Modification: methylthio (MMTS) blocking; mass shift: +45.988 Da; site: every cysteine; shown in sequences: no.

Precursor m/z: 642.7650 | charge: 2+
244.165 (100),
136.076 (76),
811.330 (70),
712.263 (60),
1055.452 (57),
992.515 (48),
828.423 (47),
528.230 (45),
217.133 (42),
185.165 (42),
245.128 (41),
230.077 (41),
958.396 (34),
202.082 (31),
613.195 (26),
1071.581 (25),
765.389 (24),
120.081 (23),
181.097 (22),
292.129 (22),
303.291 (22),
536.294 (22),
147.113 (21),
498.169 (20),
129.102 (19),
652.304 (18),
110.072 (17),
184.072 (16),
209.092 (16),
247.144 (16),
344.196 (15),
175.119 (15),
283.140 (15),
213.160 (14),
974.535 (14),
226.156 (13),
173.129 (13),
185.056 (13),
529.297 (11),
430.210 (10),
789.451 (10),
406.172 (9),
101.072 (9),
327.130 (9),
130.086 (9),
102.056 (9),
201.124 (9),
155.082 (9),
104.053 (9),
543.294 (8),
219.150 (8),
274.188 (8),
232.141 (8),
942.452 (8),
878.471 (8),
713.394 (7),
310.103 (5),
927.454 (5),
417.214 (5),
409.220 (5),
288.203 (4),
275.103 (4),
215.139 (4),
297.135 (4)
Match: NDPFVVDCSDK
Certainty: 99%
Formula: C53H81N13O20S2; Mass error: -0.6 ppm; Backbone bonds with an ion: 7 of 10; Source protein: AT-rich interactive domain-containing protein 1A (Arid1a, A2BH40); Residues: 1818-1828; Observed mass: 1283.515 Da
Fragment matches: 120.081 [immonium F], 129.102 [y1-18], 130.086 [y1-17], 147.113 [y1], 202.082 [a2], 230.077 [b2], 310.103 [b3-17], 327.130 [b3], 344.196 [internal PFV], 406.172 [y7^2+], 498.169 [y4], 528.230 [y9^2+], 613.195 [y5], 712.263 [y6], 811.330 [y7], 958.396 [y8], 1055.452 [y9]

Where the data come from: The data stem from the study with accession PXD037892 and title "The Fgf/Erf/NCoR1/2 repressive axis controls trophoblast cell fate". Derived from Mus musculus. The sample: strain: TSGFP trophoblast stem cell line; material: trophoblast stem cells; genotype: Tbl1x-3xFlag overexpression; treatment: PD0325901; dose: 3 µM; extract: anti-FLAG co-immunoprecipitation of nuclear extract, on-bead digest; method: Q Exactive HF. Digestion protease: trypsin. The fragments were produced by HCD.